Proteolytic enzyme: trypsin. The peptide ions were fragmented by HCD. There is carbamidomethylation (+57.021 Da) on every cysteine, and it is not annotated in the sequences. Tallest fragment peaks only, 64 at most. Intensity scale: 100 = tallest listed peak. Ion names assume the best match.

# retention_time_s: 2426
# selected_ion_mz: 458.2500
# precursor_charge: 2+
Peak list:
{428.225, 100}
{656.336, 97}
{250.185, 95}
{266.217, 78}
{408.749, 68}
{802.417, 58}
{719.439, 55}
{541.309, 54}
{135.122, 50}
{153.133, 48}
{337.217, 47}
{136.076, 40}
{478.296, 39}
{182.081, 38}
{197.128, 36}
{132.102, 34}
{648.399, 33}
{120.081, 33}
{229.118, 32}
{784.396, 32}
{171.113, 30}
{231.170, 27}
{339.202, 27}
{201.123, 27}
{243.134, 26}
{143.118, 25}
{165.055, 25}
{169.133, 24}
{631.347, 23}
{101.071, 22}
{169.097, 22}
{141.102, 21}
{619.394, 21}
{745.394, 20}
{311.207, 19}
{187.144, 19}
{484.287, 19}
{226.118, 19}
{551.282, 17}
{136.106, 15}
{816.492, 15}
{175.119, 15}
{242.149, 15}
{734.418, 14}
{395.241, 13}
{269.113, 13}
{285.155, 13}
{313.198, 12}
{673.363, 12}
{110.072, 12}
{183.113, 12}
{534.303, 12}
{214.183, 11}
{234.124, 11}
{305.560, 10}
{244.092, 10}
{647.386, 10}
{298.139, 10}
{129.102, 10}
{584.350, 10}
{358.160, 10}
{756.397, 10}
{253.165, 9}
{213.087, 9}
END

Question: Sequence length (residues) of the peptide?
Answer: The peptide has 8 residues.

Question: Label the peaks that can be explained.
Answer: y1 +K[Label:13C(6)] = 153.133; y2 +P = 250.185; y3 +S = 337.217; y4 +F = 484.287; y6 +NF = 745.394; y7 +G = 802.417; b2 +LG = 171.113; b3 +N = 285.155; y1-H2O = 135.122; y1-NH3 = 136.106; a2 = 143.118; imm(F) = 120.081

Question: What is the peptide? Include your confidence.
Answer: LGNFFSPK[Label:13C(6)]
Match confidence: strong, 90%